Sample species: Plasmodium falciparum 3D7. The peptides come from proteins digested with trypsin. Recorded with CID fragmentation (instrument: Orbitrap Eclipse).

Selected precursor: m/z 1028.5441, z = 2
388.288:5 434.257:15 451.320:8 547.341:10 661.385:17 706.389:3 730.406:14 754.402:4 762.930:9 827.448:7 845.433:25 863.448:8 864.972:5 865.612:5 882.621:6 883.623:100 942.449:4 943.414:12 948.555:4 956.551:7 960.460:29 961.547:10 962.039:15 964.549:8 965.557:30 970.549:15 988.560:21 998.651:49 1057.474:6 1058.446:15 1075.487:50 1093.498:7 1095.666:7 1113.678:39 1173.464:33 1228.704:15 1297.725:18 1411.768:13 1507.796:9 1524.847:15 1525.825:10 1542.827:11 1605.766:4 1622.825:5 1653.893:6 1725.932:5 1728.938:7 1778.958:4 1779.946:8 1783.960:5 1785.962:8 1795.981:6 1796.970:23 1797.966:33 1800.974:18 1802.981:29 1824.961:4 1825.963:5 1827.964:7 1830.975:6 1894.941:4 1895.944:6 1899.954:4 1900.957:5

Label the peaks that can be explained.
y1 +K[TMTpro] 451.320; y2 +K[TMTpro] 883.623; y3 +D 998.651; y4 +D 1113.678; y5 +D 1228.704; y8 +LNS[Phospho] 1622.825; b1 +[TMTpro]-E 434.257; b2 +L 547.341; b3 +N 661.385; b5 +S[Phospho]D 943.414; b6 +D 1058.446; b7 +D 1173.464; b8 +K[TMTpro] 1605.766; y2-H2O 865.612; y4-H2O 1095.666; y6-H3PO4 1297.725; y7-H3PO4 1411.768; y7-H3PO4 2+ 706.389; y8-H3PO4 1524.847; y8-H3PO4 2+ 762.930; b4-H3PO4 730.406; b5-H3PO4 845.433; b6-H3PO4 960.460; b7-H3PO4 1075.487; b8-H3PO4 1507.796; b8-H3PO4 2+ 754.402

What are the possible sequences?
[TMTpro]-ELNS[Phospho]DDDK[TMTpro]K[TMTpro] [99%]

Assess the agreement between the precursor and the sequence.
Calculation gives m/z 1028.5426, hence an error of +1.4 ppm.